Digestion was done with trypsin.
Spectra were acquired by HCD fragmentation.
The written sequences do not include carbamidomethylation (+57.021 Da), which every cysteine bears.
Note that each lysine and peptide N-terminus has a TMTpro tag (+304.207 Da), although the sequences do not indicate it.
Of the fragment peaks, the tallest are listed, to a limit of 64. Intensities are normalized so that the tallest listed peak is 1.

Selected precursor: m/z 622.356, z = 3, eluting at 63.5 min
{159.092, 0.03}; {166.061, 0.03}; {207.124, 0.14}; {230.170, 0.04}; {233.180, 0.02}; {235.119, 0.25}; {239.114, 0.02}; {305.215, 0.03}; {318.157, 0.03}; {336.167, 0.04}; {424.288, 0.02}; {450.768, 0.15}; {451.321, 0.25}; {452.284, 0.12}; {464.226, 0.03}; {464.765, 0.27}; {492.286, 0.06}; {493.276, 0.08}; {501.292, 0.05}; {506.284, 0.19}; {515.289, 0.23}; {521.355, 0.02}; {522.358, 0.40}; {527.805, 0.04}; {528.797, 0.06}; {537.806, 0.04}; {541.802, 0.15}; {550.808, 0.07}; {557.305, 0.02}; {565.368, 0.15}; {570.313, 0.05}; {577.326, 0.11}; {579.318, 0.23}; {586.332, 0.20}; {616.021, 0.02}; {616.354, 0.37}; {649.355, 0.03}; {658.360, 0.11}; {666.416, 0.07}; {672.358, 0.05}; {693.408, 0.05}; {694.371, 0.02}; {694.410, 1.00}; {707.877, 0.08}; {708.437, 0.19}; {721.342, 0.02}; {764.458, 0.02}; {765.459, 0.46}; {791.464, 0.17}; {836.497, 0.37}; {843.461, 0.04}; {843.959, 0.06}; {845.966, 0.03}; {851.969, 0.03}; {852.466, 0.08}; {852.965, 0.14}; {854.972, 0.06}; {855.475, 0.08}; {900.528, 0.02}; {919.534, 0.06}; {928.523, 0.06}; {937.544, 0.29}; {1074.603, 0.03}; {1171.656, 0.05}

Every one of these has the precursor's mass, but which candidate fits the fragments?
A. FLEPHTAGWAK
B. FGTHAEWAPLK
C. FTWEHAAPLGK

A. Ion types: b and y; matched: 21 for A, 3 for B and 3 for C.

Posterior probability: 0.99
Matched peaks: 694.410 -> b3, 765.459 -> y4, 522.358 -> y2, 616.354 -> p-H2O+++, 836.497 -> y5, 937.544 -> y6, 464.765 -> b5++, 451.321 -> y1, 235.119 -> int(PH), 579.318 -> b8++, 515.289 -> b6++, 586.332 -> y8++, 506.284 -> b6-H2O++, 708.437 -> y3, 791.464 -> b4, 565.368 -> b2, 541.802 -> b7-H2O++, 207.124 -> int(PH-CO), 452.284 -> b1, 577.326 -> y8-H2O++, 707.877 -> b10++, 550.808 -> b7++, 666.416 -> a3, 528.797 -> y7-H2O++, 928.523 -> b5, 919.534 -> y6-H2O, 672.358 -> b9++, 1171.656 -> y8, 570.313 -> b8-H2O++, 336.167 -> int(PHT), 537.806 -> y7++, 159.092 -> Imm-W, 305.215 -> whole tag, 318.157 -> int(PHT-H2O), 1074.603 -> y7, 464.226 -> int(PHTAG), 424.288 -> a1, 239.114 -> int(HT), 900.528 -> a5